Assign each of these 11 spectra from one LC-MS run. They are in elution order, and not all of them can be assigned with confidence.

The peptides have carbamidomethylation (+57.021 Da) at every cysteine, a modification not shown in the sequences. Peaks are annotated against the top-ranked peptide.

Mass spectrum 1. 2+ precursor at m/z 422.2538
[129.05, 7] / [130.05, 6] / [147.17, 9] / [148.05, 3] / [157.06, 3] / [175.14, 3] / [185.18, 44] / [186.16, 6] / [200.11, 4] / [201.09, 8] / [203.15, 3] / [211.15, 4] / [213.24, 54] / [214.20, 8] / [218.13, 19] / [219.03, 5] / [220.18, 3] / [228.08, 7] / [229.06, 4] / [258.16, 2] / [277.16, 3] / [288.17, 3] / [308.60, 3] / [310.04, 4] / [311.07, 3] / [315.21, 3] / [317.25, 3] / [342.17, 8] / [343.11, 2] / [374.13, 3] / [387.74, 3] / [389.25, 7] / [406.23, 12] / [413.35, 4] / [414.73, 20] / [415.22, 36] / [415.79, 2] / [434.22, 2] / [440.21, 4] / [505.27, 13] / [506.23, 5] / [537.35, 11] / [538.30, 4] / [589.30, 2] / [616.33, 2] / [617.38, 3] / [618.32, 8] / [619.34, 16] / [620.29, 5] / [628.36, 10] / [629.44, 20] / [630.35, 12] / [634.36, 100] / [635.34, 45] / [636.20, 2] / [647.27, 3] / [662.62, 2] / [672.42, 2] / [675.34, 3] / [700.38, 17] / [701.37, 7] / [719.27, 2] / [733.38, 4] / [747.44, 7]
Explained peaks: no assignments
Candidate: no confident match

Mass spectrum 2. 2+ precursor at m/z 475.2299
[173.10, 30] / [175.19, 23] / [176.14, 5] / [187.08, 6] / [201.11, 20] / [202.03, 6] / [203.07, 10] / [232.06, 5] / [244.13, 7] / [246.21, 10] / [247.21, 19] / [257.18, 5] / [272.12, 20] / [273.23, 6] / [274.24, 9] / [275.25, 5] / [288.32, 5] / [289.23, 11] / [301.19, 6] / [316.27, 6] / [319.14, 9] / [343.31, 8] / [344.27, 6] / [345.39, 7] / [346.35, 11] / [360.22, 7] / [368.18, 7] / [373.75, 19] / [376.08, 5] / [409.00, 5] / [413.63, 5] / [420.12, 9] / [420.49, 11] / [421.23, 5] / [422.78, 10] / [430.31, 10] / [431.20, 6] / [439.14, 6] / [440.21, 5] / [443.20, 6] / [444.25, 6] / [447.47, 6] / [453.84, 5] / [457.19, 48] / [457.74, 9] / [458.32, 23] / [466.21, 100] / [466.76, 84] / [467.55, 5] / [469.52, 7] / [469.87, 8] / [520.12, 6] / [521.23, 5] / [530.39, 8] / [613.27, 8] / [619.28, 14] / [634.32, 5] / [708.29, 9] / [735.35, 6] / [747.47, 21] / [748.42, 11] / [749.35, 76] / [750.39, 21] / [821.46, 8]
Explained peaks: 175.19 [y1], 232.06 [y2], 319.14 [y3], 420.12 [y4], 634.32 [y6], 749.35 [y7], 201.11 [b2], 316.27 [b3], 530.39 [b5], 301.19 [y3-H2O], 613.27 [b6-H2O], 173.10 [a2], 466.21 [p-H2O++], 750.39 [y7 isotope]
Candidate: TVDDVTSGR [fairly high, 90%]
Precursor error: -6.3 ppm
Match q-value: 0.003
Protein match: Calmodulin (AB1Y20_020913, A0AB34JHB1)
Protein positions: 318-326

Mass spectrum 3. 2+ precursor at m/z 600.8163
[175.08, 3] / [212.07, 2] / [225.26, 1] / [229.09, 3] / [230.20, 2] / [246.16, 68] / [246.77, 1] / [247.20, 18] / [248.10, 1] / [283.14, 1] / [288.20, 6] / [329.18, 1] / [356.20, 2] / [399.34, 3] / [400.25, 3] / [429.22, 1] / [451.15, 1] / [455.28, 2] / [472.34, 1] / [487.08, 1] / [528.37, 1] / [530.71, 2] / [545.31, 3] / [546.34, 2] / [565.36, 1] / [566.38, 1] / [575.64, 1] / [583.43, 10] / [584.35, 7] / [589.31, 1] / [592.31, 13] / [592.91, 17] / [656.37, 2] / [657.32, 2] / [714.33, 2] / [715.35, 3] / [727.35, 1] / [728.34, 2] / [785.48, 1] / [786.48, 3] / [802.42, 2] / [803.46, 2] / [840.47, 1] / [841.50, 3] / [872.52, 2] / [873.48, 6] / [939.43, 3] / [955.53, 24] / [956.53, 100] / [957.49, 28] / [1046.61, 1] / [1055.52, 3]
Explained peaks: 175.08 [y1], 246.16 [y2], 545.31 [y5], 399.34 [b3], 727.35 [b6], 840.47 [b7], 955.53 [b8], 229.09 [y2-NH3], 657.32 [y6-NH3]
Candidate: RLEQEAIDAR [fairly high, 90%]
Precursor error: -6.5 ppm
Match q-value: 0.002
Protein match: AAA+ ATPase domain-containing protein (AB1Y20_006313, A0AB34J2D3)
Protein positions: 76-85

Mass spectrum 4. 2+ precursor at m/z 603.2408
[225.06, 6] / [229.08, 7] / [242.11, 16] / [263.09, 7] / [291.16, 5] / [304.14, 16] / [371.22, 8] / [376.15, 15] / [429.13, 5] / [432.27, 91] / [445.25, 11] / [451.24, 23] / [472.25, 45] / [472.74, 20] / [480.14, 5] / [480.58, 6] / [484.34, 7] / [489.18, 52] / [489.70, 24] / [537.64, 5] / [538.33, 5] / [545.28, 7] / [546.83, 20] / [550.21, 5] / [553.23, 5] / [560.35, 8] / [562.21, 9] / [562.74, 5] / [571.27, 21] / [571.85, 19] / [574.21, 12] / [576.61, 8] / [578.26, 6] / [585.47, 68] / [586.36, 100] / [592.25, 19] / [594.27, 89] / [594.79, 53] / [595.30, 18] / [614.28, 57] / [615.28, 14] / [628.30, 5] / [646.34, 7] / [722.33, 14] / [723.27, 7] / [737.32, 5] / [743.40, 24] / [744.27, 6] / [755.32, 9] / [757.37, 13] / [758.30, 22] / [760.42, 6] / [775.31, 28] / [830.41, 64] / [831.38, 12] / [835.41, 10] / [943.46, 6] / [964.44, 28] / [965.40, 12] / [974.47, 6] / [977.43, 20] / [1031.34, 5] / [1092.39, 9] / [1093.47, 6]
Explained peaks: no assignments
Candidate: no peptide assigned

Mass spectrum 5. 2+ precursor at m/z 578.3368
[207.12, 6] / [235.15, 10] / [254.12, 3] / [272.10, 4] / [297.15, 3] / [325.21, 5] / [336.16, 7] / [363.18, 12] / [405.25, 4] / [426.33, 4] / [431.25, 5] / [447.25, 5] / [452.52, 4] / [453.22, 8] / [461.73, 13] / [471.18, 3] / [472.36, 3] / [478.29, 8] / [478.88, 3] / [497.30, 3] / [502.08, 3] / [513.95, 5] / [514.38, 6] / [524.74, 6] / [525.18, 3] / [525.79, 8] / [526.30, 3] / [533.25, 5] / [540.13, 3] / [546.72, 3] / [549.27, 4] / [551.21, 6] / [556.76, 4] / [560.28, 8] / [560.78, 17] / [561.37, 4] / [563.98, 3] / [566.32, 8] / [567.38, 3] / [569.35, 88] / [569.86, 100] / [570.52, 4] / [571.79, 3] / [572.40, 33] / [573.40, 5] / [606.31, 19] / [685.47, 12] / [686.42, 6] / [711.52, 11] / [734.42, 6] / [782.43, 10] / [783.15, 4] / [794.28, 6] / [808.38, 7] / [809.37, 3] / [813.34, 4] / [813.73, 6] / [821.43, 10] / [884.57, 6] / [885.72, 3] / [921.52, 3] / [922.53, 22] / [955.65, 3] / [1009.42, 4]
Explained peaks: 572.40 [y5], 685.47 [y6], 884.57 [y8], 955.65 [y9], 272.10 [b3], 471.18 [b5], 254.12 [b3-H2O], 325.21 [b4-H2O], 453.22 [b5-H2O], 566.32 [b6-H2O], 569.35 [p-H2O++], 573.40 [y5 isotope], 686.42 [y6 isotope], 885.72 [y8 isotope]
Candidate: EAAAQLPSLKK [fairly high, 95%]
Precursor error: -5.9 ppm
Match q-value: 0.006
Protein match: V-type proton ATPase subunit E (AB1Y20_000141, A0AB34K799)
Protein positions: 95-105

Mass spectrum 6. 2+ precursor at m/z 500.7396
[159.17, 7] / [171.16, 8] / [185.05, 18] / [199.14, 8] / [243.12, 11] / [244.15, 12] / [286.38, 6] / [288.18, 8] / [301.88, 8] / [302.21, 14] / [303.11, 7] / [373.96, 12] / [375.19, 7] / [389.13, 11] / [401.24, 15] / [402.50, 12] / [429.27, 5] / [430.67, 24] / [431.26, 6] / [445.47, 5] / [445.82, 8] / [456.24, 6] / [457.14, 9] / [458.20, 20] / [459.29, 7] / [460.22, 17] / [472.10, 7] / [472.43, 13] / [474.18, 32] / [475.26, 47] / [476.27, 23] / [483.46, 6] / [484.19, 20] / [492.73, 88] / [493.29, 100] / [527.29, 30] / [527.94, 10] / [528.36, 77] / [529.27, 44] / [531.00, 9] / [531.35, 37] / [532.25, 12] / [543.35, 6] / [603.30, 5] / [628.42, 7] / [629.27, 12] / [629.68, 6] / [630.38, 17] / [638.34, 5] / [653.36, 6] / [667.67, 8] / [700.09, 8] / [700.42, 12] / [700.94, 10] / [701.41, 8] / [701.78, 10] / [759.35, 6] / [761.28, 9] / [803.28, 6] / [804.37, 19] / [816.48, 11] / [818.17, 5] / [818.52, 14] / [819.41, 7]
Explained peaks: no assignments
Candidate: no reliable match

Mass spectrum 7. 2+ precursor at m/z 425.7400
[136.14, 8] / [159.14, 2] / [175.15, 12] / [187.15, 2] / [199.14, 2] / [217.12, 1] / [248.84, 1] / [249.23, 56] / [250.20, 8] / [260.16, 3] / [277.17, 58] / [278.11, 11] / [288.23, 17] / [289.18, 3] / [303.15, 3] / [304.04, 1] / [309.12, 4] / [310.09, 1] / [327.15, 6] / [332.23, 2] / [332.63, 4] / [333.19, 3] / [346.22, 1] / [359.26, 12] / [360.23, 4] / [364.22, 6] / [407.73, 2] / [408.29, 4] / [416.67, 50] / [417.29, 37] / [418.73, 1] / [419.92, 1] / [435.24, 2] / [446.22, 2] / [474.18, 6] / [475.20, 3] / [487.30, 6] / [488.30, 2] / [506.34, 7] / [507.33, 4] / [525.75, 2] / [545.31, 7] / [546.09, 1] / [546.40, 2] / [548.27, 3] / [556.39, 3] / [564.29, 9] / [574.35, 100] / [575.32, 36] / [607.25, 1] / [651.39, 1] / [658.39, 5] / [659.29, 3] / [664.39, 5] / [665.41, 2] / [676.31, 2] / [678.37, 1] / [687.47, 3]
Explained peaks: 175.15 [y1], 303.15 [y2], 487.30 [y4], 574.35 [y5], 687.47 [y6], 277.17 [b2], 364.22 [b3], 548.27 [b5], 556.39 [y5-H2O], 658.39 [b6-H2O], 249.23 [a2], 416.67 [p-H2O++], 488.30 [y4 isotope], 575.32 [y5 isotope]
Candidate: YLSALQR [fairly high, 90%]
Precursor error: -6.3 ppm
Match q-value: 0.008
Protein match: Uncharacterized protein (AB1Y20_012749, A0AB34IIR4)
Protein positions: 476-482

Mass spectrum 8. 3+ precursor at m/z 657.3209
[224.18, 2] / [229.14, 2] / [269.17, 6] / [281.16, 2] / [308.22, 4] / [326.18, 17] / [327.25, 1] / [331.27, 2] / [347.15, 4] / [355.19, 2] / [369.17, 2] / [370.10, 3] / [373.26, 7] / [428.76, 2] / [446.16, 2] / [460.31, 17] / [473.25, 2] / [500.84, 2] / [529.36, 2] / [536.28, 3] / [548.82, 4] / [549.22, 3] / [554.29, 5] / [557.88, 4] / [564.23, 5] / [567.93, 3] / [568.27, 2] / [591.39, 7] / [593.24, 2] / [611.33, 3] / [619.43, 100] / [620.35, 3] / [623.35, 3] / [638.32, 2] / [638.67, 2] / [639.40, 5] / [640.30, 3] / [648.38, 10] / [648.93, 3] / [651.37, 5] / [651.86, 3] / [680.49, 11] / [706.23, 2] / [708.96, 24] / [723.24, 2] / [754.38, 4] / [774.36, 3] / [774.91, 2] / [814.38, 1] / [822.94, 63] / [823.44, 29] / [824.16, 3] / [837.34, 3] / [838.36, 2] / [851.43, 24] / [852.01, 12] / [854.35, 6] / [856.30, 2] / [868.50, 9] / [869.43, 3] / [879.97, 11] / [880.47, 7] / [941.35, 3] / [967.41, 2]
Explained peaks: no assignments
Candidate: no confident match

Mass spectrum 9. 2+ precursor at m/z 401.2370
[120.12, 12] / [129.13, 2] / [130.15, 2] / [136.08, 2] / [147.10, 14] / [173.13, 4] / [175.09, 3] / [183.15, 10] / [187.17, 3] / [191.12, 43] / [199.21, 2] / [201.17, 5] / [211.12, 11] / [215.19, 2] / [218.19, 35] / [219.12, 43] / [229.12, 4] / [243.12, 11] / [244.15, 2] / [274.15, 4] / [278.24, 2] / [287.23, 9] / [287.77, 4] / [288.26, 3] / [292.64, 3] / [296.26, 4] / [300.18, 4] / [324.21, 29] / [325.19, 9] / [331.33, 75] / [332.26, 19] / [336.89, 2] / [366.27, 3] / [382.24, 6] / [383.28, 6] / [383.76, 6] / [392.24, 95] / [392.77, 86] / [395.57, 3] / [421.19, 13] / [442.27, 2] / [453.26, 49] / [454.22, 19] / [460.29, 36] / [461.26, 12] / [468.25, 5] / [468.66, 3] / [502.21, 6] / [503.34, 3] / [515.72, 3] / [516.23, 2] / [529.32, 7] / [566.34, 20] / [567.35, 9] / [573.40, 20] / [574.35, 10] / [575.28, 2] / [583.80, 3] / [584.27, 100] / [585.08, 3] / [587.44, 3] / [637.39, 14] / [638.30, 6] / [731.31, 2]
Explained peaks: 147.10 [y1], 218.19 [y2], 331.33 [y3], 460.29 [y4], 573.40 [y5], 287.23 [y5++], 229.12 [b2], 584.27 [b5], 129.13 [y1-H2O], 130.15 [y1-NH3], 442.27 [y4-H2O], 211.12 [b2-H2O], 324.21 [b3-H2O], 453.26 [b4-H2O], 566.34 [b5-H2O], 637.39 [b6-H2O], 392.24 [p-H2O++], 454.22 [b4-H2O isotope], 461.26 [y4 isotope], 567.35 [b5-H2O isotope], 585.08 [b5 isotope], 638.30 [b6-H2O isotope]
Candidate: EVLELAK [fairly high, 95%]
Precursor error: -6.1 ppm
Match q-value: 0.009
Protein match: ornithine carbamoyltransferase (AB1Y20_003734, A0AB34J7E8)
Protein positions: 53-59

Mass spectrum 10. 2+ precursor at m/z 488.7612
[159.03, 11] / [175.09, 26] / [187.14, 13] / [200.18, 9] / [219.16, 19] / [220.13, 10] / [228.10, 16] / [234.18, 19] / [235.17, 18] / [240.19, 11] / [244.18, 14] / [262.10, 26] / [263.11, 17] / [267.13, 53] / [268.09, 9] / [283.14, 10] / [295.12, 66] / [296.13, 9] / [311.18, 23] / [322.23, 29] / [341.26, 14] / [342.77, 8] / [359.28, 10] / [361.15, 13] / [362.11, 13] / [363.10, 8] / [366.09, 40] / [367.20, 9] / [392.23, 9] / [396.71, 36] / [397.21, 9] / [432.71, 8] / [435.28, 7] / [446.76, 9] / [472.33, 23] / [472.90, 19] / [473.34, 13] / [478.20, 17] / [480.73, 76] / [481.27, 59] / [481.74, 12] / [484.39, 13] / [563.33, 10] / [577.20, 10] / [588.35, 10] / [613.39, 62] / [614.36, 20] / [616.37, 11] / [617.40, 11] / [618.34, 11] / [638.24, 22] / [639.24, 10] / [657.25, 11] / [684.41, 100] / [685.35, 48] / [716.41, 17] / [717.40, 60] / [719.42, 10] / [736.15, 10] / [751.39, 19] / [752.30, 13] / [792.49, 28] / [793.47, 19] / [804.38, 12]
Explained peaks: no assignments
Candidate: no reliable match

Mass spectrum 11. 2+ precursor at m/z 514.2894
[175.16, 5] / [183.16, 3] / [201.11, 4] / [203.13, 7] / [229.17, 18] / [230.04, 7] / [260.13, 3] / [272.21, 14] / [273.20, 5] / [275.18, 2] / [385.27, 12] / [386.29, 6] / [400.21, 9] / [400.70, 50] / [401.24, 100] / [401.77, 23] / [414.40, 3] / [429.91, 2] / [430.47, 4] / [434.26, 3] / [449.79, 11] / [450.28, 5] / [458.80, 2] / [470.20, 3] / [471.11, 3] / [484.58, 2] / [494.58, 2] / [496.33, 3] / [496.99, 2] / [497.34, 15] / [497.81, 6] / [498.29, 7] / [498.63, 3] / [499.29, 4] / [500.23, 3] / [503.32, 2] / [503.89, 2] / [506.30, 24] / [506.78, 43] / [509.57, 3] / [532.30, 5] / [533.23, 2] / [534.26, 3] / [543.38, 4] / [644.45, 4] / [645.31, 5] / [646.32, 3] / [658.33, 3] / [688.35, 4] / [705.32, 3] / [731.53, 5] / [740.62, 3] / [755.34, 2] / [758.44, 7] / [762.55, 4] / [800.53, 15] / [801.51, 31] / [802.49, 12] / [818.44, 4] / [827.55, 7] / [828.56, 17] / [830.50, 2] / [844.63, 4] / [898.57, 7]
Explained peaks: no assignments
Candidate: unassigned

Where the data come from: The sample was obtained from Prymnesium parvum. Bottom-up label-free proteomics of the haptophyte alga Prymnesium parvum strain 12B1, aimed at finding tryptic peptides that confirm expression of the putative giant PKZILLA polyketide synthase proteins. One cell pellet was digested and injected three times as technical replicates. Conditions of this sample: strain: 12B1; material: lyophilized cell pellet; extract: tryptic peptides (urea/SDS lysate). Protein cleavage by trypsin. Precursors were fragmented using CID; instrument: Orbitrap Fusion. MS2 resolution: low (0.5 m/z tolerance).